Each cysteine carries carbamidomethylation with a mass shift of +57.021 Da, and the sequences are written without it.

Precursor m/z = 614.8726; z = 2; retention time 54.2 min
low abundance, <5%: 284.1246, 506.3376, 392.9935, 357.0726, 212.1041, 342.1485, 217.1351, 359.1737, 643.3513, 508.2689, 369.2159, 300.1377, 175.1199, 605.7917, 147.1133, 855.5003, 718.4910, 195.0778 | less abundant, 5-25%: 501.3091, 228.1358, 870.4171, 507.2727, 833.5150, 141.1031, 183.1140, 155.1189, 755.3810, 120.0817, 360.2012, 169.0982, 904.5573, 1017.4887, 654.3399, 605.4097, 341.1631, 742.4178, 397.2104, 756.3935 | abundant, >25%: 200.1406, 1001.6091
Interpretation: NIPADIVFVLK - near certain, 99%
Calculated monoisotopic mass: 1227.7227 Da | Explained intensity: 67% | Precursor neutral mass: 1227.731 Da
Ion assignments:
147.11  y_1
506.34  y_4
605.41  y_5
718.49  y_6
833.52  y_7
904.56  y_8
1001.61  y_9
501.31  y_9 2+
228.14  b_2
200.14  a_2
141.10  int. PA-CO
169.10  int. PA
284.12  int. PAD
397.21  int. IPAD
643.35  int. PADIVF
120.08  immonium F

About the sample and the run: Sample: Homo sapiens. The experiment used HCD for fragmentation.